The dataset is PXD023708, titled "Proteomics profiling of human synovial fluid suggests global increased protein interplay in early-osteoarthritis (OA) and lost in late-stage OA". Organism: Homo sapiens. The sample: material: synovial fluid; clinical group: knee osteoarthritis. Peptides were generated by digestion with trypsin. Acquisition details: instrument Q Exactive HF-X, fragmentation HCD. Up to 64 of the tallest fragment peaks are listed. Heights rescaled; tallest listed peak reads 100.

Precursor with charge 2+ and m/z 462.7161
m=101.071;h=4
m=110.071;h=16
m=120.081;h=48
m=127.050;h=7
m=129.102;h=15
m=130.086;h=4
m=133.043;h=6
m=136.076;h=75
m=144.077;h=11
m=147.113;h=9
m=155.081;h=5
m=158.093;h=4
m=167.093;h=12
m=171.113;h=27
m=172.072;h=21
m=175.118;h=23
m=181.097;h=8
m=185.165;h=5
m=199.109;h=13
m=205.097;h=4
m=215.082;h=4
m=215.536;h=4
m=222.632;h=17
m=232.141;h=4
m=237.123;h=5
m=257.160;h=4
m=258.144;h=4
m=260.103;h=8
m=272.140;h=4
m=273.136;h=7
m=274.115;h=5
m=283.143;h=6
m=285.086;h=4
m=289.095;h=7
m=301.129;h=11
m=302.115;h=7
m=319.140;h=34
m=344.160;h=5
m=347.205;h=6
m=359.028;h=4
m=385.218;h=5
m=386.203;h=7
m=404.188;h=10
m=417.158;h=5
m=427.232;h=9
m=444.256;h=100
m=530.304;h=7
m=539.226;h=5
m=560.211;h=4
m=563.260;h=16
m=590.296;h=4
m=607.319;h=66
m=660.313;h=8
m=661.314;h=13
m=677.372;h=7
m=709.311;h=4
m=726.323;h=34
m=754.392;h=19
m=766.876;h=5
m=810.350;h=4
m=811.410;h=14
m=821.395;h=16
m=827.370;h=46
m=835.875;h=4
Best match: PTYC[Carbamidomethyl]QQK
Est. probability: 98%
Calculated monoisotopic mass: 923.4171 Da; Error: +0.6 ppm; Explained intensity: 33%; Cleavages seen: 4 of 6; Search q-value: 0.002; From protein: Complement factor I (CFI, P05156); Protein's organism: Homo sapiens; Precursor neutral mass: 923.418 Da; Order not fixed by the main ion series: C4-Q6
Ions assigned: {"Imm-Y": 136.076, "y6+": 827.370, "y5+": 726.323, "a2+": 171.113, "y4+": 563.260, "y1-H2O+": 129.102, "b2+": 199.109, "y1+": 147.113, "b2-H2O+": 181.097, "y3-NH3+": 386.203, "Imm-C(cam)": 133.043, "b3-H2O+": 344.160, "y3-H2O+": 385.218, "internal C[Carbamidomethyl]QQ": 417.158, "y6-NH3+": 810.350, "y2-NH3+": 258.144, "y1-NH3+": 130.086, "y2-H2O+": 257.160, "Imm-Q": 101.071}